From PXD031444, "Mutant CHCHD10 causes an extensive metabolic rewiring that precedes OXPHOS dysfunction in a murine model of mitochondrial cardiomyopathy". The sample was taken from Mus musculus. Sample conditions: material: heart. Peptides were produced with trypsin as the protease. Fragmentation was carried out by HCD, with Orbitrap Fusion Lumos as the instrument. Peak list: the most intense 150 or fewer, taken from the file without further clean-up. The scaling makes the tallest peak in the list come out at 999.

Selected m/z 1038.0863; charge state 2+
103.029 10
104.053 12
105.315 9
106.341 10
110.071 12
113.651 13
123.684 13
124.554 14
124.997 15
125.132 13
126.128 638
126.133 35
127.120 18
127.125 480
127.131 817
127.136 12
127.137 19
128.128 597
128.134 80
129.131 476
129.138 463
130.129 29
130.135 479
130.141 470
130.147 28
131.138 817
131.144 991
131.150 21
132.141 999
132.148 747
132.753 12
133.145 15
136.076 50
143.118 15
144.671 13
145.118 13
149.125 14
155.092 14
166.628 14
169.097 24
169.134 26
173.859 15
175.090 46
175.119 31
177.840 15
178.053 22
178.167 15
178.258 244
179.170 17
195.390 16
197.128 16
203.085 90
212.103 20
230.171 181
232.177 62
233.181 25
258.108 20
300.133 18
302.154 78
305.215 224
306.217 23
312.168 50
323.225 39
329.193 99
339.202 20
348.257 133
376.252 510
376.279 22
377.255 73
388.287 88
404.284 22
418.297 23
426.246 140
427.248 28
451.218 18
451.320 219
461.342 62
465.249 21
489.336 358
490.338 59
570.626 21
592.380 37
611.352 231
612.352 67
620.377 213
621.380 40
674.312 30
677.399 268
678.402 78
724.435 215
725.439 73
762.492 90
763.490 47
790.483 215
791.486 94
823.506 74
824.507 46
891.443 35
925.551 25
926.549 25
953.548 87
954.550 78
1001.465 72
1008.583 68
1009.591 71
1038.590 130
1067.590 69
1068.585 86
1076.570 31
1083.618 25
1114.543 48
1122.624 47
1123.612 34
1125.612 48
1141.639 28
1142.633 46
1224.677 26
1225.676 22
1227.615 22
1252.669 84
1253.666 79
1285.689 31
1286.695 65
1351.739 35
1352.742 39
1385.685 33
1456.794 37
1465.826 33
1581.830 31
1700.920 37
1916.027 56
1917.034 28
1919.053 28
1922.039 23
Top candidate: [TMTpro]-ALMGLYNGQVLC[Carbamidomethyl]K[TMTpro]
Certainty: 99%
Mods: a TMTpro tag on the N-terminus, carbamidomethylation on C12 and a TMTpro tag on K13
Elemental formula: C80[13C]14H157N19[15N]4O24S2
Monoisotopic mass: 2074.1564 Da
Bond coverage: 11 of 12
Source protein: Trifunctional enzyme subunit alpha, mitochondrial (Hadha, Q8BMS1)
Residues: 338-350
Fragment annotation: 104.053 [imm(M)] | 126.128 [reporter ion] | 126.133 [reporter ion] | 127.120 [reporter ion] | 127.125 [reporter ion] | 127.131 [reporter ion] | 127.136 [reporter ion] | 127.137 [reporter ion] | 128.128 [reporter ion] | 128.134 [reporter ion] | 129.131 [reporter ion] | 129.138 [reporter ion] | 130.129 [reporter ion] | 130.135 [reporter ion] | 130.141 [reporter ion] | 130.147 [reporter ion] | 131.138 [reporter ion] | 131.144 [reporter ion] | 131.150 [reporter ion] | 132.141 [reporter ion] | 132.148 [reporter ion] | 133.145 [reporter ion] | 136.076 [imm(Y)] | 300.133 [NGQ internal] | 302.154 [LMG internal] | 305.215 [intact tag] | 306.217 [intact tag+i] | 348.257 [a1] | 376.252 [b1] | 377.255 [b1+i] | 451.320 [y1] | 461.342 [a2] | 489.336 [b2] | 490.338 [b2+i] | 592.380 [a3] | 611.352 [y2] | 612.352 [y2+i] | 620.377 [b3] | 621.380 [b3+i] | 677.399 [b4] | 678.402 [b4+i] | 724.435 [y3] | 725.439 [y3+i] | 762.492 [a5] | 763.490 [a5+i] | 790.483 [b5] | 791.486 [b5+i] | 823.506 [y4] | 824.507 [y4+i] | 925.551 [a6] | 926.549 [a6+i] | 953.548 [b6] | 954.550 [b6+i] | 1008.583 [y6] | 1009.591 [y6+i] | 1067.590 [b7] | 1068.585 [b7+i] | 1122.624 [y7] | 1224.677 [a9] | 1225.676 [a9+i] | 1252.669 [b9] | 1253.666 [b9+i] | 1285.689 [y8] | 1351.739 [b10] | 1352.742 [b10+i]